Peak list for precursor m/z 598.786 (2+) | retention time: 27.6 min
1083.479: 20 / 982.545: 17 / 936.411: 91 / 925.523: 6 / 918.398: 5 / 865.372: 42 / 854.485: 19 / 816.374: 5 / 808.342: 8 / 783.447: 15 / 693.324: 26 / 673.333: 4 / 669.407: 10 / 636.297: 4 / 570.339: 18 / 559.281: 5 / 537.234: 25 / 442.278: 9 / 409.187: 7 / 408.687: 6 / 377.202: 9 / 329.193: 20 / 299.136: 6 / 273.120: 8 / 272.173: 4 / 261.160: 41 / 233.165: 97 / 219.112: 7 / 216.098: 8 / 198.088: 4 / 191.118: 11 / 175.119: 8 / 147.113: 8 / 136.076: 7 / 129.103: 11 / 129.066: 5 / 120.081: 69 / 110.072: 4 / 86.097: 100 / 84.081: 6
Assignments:
mz,ion
86.097,imm(L/I)
233.165,a(2)
936.411,y(9)
120.081,imm(F)
865.372,y(8)
261.160,b(2)
693.324,y(6)
537.234,y(4)
1083.479,y(10)
129.103,y(1)-H2O
191.118,internal FA-CO
377.202,y(3)
147.113,y(1)
219.112,internal FA
84.081,imm(K-NH3)
129.066,internal AG
918.398,y(9)-H2O
636.297,y(5)
Candidate peptides:
- IFAGDGVC[Carbamidomethyl]TEK, confident
Mods: carbamidomethylation on C8
Molecular formula: C51H81N13O18S
Theoretical neutral mass: 1195.5543 Da
Explained intensity: 74%
Bond coverage: 8 of 10
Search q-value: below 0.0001
Neutral mass: 1195.557 Da
Likely co-fragmented peptide: TNGAANVQLPGR, charge 2, m/z 599.32; its peaks: y(1) 175.119, b(2) 216.098, b(3) 273.120, y(3) 329.193, y(4) 442.278, y(5) 570.339, y(6) 669.407, y(7) 783.447, y(8) 854.485, y(9) 925.523, y(10) 982.545

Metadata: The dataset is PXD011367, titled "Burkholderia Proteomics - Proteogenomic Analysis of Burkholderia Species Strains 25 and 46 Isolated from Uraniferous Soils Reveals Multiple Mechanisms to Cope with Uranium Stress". Sample source (organism): Burkholderia sp. H5.7(2011). For digestion, trypsin was used. Analysis was carried out on Q Exactive.